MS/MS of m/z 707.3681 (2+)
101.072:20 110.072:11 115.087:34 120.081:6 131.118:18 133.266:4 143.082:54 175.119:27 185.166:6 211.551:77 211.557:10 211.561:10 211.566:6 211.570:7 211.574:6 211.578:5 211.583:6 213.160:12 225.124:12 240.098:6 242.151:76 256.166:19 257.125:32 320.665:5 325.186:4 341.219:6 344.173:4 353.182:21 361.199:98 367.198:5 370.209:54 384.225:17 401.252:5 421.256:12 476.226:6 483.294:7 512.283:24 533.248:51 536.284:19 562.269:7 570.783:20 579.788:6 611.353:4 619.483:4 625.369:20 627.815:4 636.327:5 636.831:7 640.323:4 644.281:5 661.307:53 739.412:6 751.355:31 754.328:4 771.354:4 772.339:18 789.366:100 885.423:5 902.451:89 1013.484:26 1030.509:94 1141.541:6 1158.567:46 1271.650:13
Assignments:
789.366: y6
361.199: y2
1030.509: y8
902.451: y7
242.151: int LQ
143.082: b1
370.209: int LQQ
661.307: y5
533.248: y4
1158.567: y9
115.087: a1
257.125: int QQ
175.119: y1
1013.484: y8-NH3
512.283: b4
570.783: y9-H2O(2+)
625.369: b5
101.072: imm. Q
256.166: b2
772.339: y6-NH3
384.225: b3
1271.650: y10
636.831: y10(2+) isotope
483.294: int LQQL
1141.541: y9-NH3
476.226: y3
579.788: y9(2+)
367.198: b3-NH3
644.281: y5-NH3
885.423: y7-NH3
636.327: y10(2+)
344.173: y2-NH3
771.354: y6-H2O
627.815: y10-NH3(2+)
Best candidate: [Carbamyl]-VLQQLQQGDWR
Match probability: 99%
Modified residues: carbamylation on the N-terminus; Chemical formula: C61H96N20O19; Calculated mass: 1412.7161 Da; Bonds covered: 10 of 10; Protein match: BMP-2-inducible protein kinase (BMP2K, Q9NSY1); Location: 437-447; Measured neutral mass: 1412.722 Da; Residues the ladder does not order: none

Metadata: Source organism: Homo sapiens. Sample details: strain: U2OS; material: cells; extract: SUMO-modified peptides enriched; method: Q Exactive HF, fractionated; fraction: fraction 5. Protease used: trypsin. The data were collected using HCD fragmentation.